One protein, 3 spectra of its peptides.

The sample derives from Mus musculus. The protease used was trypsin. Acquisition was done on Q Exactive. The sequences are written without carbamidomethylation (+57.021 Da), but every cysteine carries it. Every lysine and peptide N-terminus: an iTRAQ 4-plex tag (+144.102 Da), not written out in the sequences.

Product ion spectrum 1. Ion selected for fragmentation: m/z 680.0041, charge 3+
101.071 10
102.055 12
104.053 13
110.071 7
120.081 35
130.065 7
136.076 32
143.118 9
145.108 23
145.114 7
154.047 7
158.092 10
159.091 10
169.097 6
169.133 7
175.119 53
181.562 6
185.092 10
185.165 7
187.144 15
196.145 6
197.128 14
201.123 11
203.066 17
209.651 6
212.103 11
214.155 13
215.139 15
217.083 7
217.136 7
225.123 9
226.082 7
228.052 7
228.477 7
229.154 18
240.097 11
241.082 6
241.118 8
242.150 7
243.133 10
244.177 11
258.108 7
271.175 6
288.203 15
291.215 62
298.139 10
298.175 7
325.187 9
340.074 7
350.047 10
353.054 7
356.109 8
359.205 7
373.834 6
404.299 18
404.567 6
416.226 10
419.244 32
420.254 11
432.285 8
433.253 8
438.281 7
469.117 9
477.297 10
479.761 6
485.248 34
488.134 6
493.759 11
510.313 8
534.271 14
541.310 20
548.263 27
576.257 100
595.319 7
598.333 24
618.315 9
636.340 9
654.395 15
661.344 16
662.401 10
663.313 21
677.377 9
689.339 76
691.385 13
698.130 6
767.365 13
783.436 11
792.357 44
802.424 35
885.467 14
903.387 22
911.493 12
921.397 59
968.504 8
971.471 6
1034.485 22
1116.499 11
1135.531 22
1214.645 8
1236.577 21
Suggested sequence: VDGCILTTLEEEDMIR
Conf.: very high
Interpreted peaks:
mz,ion
576.257,b4+
689.339,b5+
921.397,y7+
175.119,y1+
792.357,y6+
802.424,b6+
419.244,y3+
548.263,a4+
145.108,intact tag
903.387,y7-H2O+
1135.531,y9+
1034.485,y8+
1236.577,y10+
663.313,y5+
661.344,a5+
187.144,internal LT-CO
288.203,y2+
215.139,internal LT
885.467,b7-H2O+
197.128,internal LT-H2O
534.271,y4+
104.053,immonium M
102.055,immonium E
244.177,b1+
158.092,y1-NH3+
243.133,internal LE
416.226,b3+
225.123,internal LE-H2O
359.205,b2+
271.175,y2-NH3+

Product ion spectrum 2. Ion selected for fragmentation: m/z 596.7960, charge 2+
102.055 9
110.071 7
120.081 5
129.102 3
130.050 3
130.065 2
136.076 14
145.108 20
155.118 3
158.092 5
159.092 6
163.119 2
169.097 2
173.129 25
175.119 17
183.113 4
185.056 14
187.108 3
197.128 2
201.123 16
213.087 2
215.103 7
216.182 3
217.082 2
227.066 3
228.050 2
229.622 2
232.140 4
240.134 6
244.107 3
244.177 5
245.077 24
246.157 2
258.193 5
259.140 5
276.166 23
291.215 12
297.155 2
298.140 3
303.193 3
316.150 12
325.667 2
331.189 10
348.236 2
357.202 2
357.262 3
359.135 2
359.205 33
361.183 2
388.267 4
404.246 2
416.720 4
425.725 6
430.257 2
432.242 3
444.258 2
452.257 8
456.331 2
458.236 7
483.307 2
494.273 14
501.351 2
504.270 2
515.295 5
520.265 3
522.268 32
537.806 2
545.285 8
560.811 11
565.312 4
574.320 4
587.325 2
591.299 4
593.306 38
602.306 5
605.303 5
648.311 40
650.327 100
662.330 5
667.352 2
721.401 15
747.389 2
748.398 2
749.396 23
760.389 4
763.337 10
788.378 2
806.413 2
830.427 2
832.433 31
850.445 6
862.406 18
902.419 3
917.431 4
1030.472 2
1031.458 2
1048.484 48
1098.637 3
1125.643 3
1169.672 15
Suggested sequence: WVDGWETR
Conf.: very high
Interpreted peaks:
mz,ion
648.311,y5+
276.166,y2+
145.108,intact tag
862.406,y7+
175.119,y1+
763.337,y6+
331.189,b1+
102.055,immonium E
545.285,b3+
159.092,immonium W
158.092,y1-NH3+
259.140,y2-NH3+
602.306,b4+
760.389,a5+
917.431,b6+
303.193,a1+
430.257,b2+
788.378,b5+
359.135,internal DGW

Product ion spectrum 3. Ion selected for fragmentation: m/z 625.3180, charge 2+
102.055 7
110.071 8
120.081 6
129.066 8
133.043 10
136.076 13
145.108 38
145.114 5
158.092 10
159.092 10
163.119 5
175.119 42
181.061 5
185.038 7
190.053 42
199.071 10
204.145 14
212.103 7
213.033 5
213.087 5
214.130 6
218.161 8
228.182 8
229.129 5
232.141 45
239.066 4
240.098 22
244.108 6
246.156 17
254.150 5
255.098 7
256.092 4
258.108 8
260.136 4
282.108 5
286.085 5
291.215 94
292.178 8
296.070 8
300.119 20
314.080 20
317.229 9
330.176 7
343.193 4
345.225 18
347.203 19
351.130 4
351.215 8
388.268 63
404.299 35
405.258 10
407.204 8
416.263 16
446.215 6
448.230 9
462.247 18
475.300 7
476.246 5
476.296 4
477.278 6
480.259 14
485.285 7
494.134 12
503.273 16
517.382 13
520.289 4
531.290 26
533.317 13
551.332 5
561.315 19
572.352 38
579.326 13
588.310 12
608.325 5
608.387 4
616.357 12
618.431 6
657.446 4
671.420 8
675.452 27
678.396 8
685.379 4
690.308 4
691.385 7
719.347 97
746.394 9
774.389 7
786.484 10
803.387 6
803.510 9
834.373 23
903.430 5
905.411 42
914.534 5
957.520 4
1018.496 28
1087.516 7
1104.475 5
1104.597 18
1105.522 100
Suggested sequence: SIADGWETAR
Conf.: very high
Interpreted peaks:
mz,ion
719.347,y6+
388.268,a3+
232.141,b1+
905.411,y8+
175.119,y1+
145.108,intact tag
1018.496,y9+
531.290,b4+
834.373,y7+
347.203,y3+
345.225,b2+
246.156,y2+
416.263,b3+
204.145,a1+
588.310,b5+
158.092,y1-NH3+
159.092,immonium W
317.229,a2+
746.394,a6+
330.176,y3-NH3+
774.389,b6+
102.055,immonium E
229.129,y2-NH3+
903.430,b7+
476.246,y4+

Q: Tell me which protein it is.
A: Probable inactive allantoicase (Allc, Q9JHX6).

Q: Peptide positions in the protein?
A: WVDGWETR (64-71), SIADGWETAR (249-258), VDGCILTTLEEEDMIR (312-327).

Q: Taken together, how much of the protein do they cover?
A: The coverage comes to 34 of 414 residues, or 8%.